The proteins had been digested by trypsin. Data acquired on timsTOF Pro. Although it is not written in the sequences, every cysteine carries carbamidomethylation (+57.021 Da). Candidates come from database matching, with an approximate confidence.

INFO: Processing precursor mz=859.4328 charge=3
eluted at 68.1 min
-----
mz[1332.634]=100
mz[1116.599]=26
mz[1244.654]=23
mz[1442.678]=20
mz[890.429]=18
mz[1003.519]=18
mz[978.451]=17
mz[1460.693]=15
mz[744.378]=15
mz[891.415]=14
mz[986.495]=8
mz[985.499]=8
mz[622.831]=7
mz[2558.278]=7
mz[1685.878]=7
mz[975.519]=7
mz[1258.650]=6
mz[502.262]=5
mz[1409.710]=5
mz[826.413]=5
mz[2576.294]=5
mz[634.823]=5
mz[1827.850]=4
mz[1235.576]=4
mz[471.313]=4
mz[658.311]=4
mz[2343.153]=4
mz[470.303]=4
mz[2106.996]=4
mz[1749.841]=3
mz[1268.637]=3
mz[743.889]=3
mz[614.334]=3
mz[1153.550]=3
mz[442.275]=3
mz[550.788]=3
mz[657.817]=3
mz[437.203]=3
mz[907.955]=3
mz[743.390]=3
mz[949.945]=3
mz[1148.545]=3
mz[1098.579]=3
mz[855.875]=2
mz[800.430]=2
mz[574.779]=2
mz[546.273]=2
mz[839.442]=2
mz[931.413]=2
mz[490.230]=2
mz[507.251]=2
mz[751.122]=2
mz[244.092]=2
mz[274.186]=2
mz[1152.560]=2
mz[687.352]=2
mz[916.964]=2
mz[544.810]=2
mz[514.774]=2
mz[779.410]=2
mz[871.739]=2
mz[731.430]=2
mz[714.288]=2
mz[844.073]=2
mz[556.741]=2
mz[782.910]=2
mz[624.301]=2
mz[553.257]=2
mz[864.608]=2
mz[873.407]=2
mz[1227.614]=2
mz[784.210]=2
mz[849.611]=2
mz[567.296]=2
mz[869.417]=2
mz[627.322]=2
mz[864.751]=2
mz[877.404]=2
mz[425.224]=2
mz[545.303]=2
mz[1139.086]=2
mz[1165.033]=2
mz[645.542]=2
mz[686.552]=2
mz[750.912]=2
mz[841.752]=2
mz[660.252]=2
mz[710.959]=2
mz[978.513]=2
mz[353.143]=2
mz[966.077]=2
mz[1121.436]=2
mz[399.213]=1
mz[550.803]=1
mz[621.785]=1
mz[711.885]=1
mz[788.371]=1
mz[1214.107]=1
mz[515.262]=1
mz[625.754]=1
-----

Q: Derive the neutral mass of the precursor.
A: The m/z less the proton mass (1.00728), all multiplied by 3, is 2575.277 Da.

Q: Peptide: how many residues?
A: It has 24 residues.

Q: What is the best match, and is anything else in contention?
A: KDLFSNGQLIQPSGLSM[Oxidation]GGCPVVR
Estimated probability: 0.99

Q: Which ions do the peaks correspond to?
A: y2 274.19 | y4 470.30 | y6 687.35 | y7 744.38 | y8 891.42 | y9 978.45 | y10 2+ 546.27 | y11 1148.55 | y11 2+ 574.78 | y12 1235.58 | y13 1332.63 | y14 1460.69 | y17 2+ 907.96 | b8 890.43 | b9 1003.52 | b9 2+ 502.26 | b10 1116.60 | b11 1244.65 | b11 2+ 622.83 | b14 2+ 743.39 | b16 1685.88 | b17 2+ 916.96 | b20 2107.00 | y13-CH4SO 1268.64 | y13-H2O 2+ 657.82 | y13-NH3 2+ 658.31 | y14-H2O 1442.68 | b8-NH3 873.41 | b8-NH3 2+ 437.20 | b9-H2O 985.50 | b9-NH3 986.50 | b10-H2O 1098.58 | b11-NH3 1227.61 | a9 975.52 | precursor 2576.29 | b14 2+ M+1 743.89